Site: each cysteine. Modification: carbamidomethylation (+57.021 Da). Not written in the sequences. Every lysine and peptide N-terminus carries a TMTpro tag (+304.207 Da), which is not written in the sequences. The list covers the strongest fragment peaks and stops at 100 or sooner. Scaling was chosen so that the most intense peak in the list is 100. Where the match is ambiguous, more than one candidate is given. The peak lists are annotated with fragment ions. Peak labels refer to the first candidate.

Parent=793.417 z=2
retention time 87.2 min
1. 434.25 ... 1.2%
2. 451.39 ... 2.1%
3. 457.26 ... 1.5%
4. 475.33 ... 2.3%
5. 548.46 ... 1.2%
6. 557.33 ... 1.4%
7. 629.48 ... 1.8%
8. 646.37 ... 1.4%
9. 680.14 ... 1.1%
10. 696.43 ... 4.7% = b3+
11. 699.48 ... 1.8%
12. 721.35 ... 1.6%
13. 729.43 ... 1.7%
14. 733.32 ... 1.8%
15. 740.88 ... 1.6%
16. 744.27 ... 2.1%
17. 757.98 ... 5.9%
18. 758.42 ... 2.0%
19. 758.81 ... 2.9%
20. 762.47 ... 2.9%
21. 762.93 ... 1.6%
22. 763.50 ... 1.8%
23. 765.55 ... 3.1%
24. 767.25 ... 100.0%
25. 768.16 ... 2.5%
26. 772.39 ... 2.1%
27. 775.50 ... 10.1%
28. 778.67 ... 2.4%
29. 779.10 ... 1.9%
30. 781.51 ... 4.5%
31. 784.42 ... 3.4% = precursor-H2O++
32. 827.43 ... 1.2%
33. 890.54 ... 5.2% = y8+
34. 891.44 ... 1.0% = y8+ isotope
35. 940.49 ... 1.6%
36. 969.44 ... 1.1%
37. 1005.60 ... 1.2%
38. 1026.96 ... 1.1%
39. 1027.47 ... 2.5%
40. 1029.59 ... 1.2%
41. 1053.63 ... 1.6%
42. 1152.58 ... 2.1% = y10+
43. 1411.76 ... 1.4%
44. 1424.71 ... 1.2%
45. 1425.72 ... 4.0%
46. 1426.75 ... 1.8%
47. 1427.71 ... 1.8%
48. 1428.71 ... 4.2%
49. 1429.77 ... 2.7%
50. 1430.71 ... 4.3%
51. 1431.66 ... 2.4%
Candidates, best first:
- EFDMLLTAGER, 0.90
Modified residues: only the fixed ones; Elemental formula: C63[13C]7H113N15[15N]2O22S; Bonds covered: 2 of 10; Neutral mass: 1584.819 Da; Residues whose order the peaks leave open: F2-D3, M4-R11

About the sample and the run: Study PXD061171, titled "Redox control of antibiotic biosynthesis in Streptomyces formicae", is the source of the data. Sample species: Streptomyces formicae. Sample conditions: material: whole-cell biomass; medium: SFM agar; time: 5 days growth. Digested with trypsin. Fragmentation by CID; spectra measured on Orbitrap Eclipse. MS2 resolution: low (0.5 m/z tolerance).